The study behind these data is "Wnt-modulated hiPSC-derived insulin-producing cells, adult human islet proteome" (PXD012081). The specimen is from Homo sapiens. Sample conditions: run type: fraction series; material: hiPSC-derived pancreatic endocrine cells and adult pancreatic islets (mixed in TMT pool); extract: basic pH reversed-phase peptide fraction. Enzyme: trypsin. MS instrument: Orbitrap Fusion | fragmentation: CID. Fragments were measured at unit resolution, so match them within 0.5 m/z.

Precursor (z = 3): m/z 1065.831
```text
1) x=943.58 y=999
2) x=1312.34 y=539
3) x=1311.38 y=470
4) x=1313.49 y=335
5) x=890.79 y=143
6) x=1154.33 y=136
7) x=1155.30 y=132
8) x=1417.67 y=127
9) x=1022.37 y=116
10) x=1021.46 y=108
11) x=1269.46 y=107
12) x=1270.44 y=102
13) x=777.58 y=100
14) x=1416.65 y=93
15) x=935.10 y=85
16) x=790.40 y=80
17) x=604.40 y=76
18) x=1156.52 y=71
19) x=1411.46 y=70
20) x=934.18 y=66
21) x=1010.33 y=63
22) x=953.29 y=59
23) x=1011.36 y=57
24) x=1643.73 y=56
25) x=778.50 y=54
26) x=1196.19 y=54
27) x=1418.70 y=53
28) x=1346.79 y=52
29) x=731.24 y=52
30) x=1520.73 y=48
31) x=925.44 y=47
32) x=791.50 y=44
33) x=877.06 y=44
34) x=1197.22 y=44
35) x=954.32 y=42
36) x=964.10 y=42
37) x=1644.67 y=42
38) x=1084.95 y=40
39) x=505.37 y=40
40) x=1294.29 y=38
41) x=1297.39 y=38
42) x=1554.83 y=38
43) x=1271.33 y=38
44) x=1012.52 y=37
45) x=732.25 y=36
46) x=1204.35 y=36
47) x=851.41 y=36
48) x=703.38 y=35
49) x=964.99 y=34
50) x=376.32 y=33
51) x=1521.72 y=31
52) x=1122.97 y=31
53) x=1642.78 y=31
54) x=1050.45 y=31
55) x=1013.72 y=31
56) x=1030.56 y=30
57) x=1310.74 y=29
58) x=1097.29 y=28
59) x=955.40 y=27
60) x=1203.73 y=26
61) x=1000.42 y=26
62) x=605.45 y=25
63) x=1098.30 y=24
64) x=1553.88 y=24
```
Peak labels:
| m/z | ion |
|---|---|
| 604.40 | y3 +VEK[+229.1629] |
| 703.38 | y4 +V |
| 790.40 | y5 +S |
| 1010.33 | y7 +GY |
| 1097.29 | y8 +S |
| 1154.33 | y9 +G |
| 1269.46 | y10 +D |
| 1416.65 | y11 +F |
| 777.58 | y12^2 +H |
| 1000.42 | y16^2 |
| 1196.19 | b9 |
| 1311.38 | b10 +D |
| 890.79 | b14^2 |
| 1021.46 | b16^2 +FD |
| 1294.29 | b10-NH3 |
| 605.45 | y3 iso1 |
| 791.50 | y5 iso1 |
| 1098.30 | y8 iso1 |
| 1197.22 | b9 iso1 |
| 1270.44 | y10 iso1 |
Peptide call: [+229.1629]-GC[+57.0215]FGSSQNEDPSFHFDGSGYSVVEK[+229.1629]
Assignment confidence: 99%
Alternative assignments: n/a
Modifications: a TMT 6/10/11-plex tag on the N-terminus, carbamidomethylation on C2 and a TMT 6/10/11-plex tag on K25 | Chemical formula: C134[13C]8H205N33[15N]2O47S | Intensity explained: 32% | Cleavages seen: 11 of 24 | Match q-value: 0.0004 | Protein match: Laminin subunit alpha-1 (LAMA1, P25391) | Neutral mass: 3194.471 Da | Order not shown by the fragments: G1-E9, P11-F13, G19-Y20, V23-K25